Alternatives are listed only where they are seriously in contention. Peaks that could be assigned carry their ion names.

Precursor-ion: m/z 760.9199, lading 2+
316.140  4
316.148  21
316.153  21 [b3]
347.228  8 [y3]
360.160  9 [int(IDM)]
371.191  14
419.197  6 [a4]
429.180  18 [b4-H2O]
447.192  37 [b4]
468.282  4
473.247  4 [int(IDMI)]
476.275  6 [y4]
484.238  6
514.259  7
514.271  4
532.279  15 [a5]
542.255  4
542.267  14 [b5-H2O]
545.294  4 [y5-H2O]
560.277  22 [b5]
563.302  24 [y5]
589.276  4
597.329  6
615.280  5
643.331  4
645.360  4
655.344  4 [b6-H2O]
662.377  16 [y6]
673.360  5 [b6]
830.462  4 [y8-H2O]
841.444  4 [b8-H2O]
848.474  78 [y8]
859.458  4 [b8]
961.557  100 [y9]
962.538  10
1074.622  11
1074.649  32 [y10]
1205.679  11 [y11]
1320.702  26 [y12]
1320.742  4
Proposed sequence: SIDMILSVVSESIK
Chance of being right: 99%
Chemical formula: C66H117N15O23S
Monoisotopic mass: 1519.8167 Da
Bonds covered: 9 of 13
From protein: Small ribosomal subunit protein uS2 (rpsB, A0A3M7TK52)
Residues: 209-222
Protein's organism: Chryseobacterium nematophagum
Neutral mass: 1519.825 Da
Order not fixed by the main ion series: S1-I2, S7-V8, S12-K14

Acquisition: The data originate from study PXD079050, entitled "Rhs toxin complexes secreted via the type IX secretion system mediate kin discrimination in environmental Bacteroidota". Source organism: Chryseobacterium nematophagum. Sample details: material: culture supernatant (secreted proteins); time: overnight culture; extract: TCA precipitation. Cleavage enzyme: trypsin. These spectra were measured on timsTOF HT.